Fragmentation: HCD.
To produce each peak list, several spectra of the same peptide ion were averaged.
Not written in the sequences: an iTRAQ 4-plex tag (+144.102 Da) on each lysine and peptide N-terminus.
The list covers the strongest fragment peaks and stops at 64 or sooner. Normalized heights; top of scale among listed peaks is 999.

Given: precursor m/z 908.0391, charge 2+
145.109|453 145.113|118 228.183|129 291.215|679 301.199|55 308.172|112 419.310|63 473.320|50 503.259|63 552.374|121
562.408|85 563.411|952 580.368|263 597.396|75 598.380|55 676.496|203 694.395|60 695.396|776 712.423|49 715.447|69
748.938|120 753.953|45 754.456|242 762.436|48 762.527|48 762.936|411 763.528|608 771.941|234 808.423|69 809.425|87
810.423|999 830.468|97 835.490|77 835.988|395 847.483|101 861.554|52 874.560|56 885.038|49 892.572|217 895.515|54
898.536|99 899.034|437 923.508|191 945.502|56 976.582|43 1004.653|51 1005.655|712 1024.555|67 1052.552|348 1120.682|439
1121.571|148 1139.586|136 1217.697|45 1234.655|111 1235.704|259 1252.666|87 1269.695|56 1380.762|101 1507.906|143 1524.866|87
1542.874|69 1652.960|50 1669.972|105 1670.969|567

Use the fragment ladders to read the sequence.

The precursor's neutral mass is 1814.064 Da, given m/z 908.0391 and charge 2+.

y ladder, read from the C-terminal end, beginning with water plus a proton (19.018):
y1 291.215: +272.197 = K(+144.10)
y2 563.411: +272.196 = K(+144.10)
y3 676.496: +113.085 = L/I
y4 763.528: +87.032 = S
y5 892.572: +129.044 = E
y6 1005.655: +113.083 = L/I
y7 1120.682: +115.027 = D
y8 1235.704: +115.022 = D
y9 1507.906: +272.202 = K(+144.10)
Remainder from the last y ion to MH+: 307.16 = Y with the terminal +144.10

b ions in order from the N-terminus, measured from a proton (1.007):
b1 308.172: +307.165 = Y with the terminal +144.10
b2 580.368: +272.196 = K(+144.10)
b3 695.396: +115.028 = D
b4 810.423: +115.027 = D
b5 923.508: +113.085 = L/I
b6 1052.552: +129.044 = E
b7 1139.586: +87.034 = S
b8 1252.666: +113.080 = L/I
b9 1524.866: +272.200 = K(+144.10)
From the last b ion to the whole peptide (MH+, less water): 272.19 = K(+144.10)

The spectrum is assigned to YKDDLESIKK, calculated mass 1814.064 Da. The ladders do not distinguish L from I.

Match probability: 99%
Interpreted peaks: whole tag 145.11 | y(1) 291.22 | b(1) 308.17 | int. SIK 473.32 | int. KDD 503.26 | a(2) 552.37 | y(2) 563.41 | b(2) 580.37 | y(3) 676.50 | b(3) 695.40 | y(9)++ 754.46 | b(9)++ 762.94 | y(4) 763.53 | b(4) 810.42 | y(5)-H2O 874.56 | y(5) 892.57 | a(5) 895.52 | parent-H2O++ 899.03 | b(5) 923.51 | y(6) 1005.66 | a(6) 1024.56 | b(6) 1052.55 | y(7) 1120.68 | b(7)-H2O 1121.57 | b(7) 1139.59 | y(8)-H2O 1217.70 | b(8)-H2O 1234.66 | y(8) 1235.70 | b(8) 1252.67 | y(9) 1507.91 | b(9) 1524.87